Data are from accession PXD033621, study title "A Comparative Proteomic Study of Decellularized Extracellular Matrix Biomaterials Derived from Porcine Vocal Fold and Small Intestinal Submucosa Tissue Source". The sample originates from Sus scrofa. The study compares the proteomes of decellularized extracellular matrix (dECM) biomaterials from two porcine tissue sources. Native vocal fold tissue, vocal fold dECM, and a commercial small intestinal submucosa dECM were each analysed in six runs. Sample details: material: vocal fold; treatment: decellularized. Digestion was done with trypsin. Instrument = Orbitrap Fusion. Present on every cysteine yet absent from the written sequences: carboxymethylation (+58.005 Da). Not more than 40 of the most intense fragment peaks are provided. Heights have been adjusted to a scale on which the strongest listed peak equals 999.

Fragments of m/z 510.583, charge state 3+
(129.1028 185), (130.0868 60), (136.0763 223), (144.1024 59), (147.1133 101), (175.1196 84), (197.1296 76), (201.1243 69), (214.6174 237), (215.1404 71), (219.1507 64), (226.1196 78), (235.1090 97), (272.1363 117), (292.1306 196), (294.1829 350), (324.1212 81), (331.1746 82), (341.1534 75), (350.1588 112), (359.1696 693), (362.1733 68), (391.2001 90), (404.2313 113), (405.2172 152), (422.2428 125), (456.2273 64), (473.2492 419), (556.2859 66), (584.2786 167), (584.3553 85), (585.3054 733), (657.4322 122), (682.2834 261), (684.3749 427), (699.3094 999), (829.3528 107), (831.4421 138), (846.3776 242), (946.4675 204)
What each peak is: y1 = 147.1133, y2 = 294.1829, y3 = 422.2428, y4 = 585.3054, y5 = 684.3749, y6 = 831.4421, y7 = 946.4675, y9^3 = 391.2001, b2 = 272.1363, b3 = 359.1696, b4 = 456.2273, b5 = 584.2786, b6 = 699.3094, b6^2 = 350.1588, b7 = 846.3776, y1-H2O = 129.1028, y1-NH3 = 130.0868, y3-H2O = 404.2313, y3-NH3 = 405.2172, b6-NH3 = 682.2834, b7-NH3 = 829.3528, a3 = 331.1746, a5 = 556.2859, internal PQ = 226.1196, internal YQ = 292.1306, internal DFV = 362.1733, imm Y = 136.0763
Ranking:
* RDSPQDFVYQFK (prob. 99%)
Modifications: none
Formula: C70H100N18O21
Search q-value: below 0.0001
Residues the ladder does not order: R1-D2